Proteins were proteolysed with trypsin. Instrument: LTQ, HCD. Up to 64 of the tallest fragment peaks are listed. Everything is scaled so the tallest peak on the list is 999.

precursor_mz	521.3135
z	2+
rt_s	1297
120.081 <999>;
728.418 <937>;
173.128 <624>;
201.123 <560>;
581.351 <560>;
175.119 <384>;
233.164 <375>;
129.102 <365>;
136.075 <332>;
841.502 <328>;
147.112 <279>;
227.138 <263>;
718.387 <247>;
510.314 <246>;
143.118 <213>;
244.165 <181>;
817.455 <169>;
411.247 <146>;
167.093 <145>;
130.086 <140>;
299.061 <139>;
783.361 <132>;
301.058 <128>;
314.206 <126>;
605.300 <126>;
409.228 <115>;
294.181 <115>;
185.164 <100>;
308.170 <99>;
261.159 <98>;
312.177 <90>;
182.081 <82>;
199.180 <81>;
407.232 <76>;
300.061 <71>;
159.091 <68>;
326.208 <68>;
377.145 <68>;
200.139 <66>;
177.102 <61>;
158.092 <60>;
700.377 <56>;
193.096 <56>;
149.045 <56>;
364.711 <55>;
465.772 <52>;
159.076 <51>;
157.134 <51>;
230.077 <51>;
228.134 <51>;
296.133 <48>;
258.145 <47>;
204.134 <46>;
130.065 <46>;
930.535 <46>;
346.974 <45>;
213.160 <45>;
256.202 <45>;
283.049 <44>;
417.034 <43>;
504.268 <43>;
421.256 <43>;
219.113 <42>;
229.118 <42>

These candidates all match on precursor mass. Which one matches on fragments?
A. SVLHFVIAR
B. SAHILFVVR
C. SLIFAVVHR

Select C (SLIFAVVHR).

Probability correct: 99%
Assigned peaks:
120.081: immonium F
158.092: y1-NH3
173.128: a2
175.119: y1
201.123: b2
219.113: int FA
233.164: int IF-CO
261.159: int IF
312.177: y2
314.206: b3
364.711: y6^2
411.247: y3
421.256: y7^2
510.314: y4
581.351: y5
728.418: y6
841.502: y7